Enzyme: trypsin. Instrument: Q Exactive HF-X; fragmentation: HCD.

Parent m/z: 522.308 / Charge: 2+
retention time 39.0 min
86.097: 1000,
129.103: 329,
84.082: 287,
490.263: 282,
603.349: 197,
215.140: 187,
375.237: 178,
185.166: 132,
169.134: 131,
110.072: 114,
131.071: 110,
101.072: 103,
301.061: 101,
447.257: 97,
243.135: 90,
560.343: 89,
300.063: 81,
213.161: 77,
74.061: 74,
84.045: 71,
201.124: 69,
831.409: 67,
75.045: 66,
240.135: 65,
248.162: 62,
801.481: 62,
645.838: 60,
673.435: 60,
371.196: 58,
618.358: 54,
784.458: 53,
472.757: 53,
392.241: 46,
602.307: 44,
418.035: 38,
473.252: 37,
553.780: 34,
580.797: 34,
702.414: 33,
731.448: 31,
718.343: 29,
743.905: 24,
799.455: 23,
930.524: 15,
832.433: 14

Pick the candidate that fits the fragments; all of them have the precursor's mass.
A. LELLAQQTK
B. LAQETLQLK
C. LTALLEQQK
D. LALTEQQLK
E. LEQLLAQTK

E
Tally of matched b and y ions: 4 for A, 1 for B, 2 for C, 1 for D and 8 for E.

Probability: 0.99
Fragment ions:
* 74.061 = T immonium
* 84.045 = E-H2O immonium
* 84.082 = K-NH3 immonium
* 86.097 = L/I immonium
* 101.072 = Q immonium
* 129.103 = y1-H2O
* 215.140 = a2
* 243.135 = b2
* 248.162 = y2
* 371.196 = b3
* 392.241 = y7-H2O++
* 447.257 = y4
* 560.343 = y5
* 673.435 = y6
* 784.458 = y7-NH3
* 801.481 = y7
* 930.524 = y8